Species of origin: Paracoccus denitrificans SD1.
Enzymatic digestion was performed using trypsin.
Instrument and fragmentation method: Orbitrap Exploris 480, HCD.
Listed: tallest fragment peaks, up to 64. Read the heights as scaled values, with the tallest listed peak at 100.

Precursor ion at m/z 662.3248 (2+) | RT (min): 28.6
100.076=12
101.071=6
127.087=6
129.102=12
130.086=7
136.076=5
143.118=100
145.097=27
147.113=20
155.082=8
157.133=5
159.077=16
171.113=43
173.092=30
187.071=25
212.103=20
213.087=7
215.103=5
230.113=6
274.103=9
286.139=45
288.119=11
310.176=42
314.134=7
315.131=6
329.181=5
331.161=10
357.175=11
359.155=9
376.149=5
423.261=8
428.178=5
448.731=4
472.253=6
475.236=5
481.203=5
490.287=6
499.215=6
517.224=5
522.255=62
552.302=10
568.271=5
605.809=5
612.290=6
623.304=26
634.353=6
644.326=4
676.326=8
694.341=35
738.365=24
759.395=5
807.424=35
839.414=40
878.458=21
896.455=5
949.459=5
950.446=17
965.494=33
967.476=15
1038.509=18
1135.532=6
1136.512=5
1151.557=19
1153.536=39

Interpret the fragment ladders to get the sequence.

The 2+ precursor ion, m/z 662.3248, has neutral mass 1322.635 Da.

y series, C-terminal residue first, counted from water plus a proton (19.018):
y1 147.113: +128.095 = K
y2 310.176: +163.063 = Y
y4 522.255: +212.079 = a gap that could be D + P
y5 623.304: +101.049 = T
y6 694.341: +71.037 = A
y7 807.424: +113.083 = L/I
y8 878.458: +71.034 = A
y9 965.494: +87.036 = S
y? 1151.557: +186.063 = a gap that could be W, or A + D, or E + G
Gap between the last y ion and the whole peptide (MH+): 172.09 = a gap that could be A + T

The b series is read from the N-terminus and starts from a proton (1.007):
b2 173.092: +172.085 = a gap that could be A + T
b3 230.113: +57.021 = G
b4 359.155: +129.042 = E
b6 517.224: +158.069 = a gap that could be A + S, or G + T

Partial sequence: [172.085 Da]GESALAT[212.079 Da]YK. I and L are not distinguished.

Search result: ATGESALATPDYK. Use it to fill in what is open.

AT accounts for the 172.085 gap (calc. 172.085).
PD accounts for the 212.079 gap (calc. 212.080).
The peptide's calculated mass is 1322.635 Da.

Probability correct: 99%
Assigned peaks:
  147.113 y1+
  310.176 y2+
  522.255 y4+
  623.304 y5+
  694.341 y6+
  807.424 y7+
  878.458 y8+
  965.494 y9+
  1151.557 y11+
  173.092 b2+
  230.113 b3+
  359.155 b4+
  517.224 b6+
  129.102 y1-H2O+
  130.086 y1-NH3+
  676.326 y6-H2O+
  155.082 b2-H2O+
  212.103 b3-H2O+
  428.178 b5-H2O+
  499.215 b6-H2O+
  145.097 a2+
  331.161 a4+
  159.077 int(TG)
  187.071 int(GE)
  213.087 int(PD)
  274.103 int(GES)
  288.119 int(TGE)
  314.134 int(TPD)
  376.149 int(PDY)
  136.076 immonium Y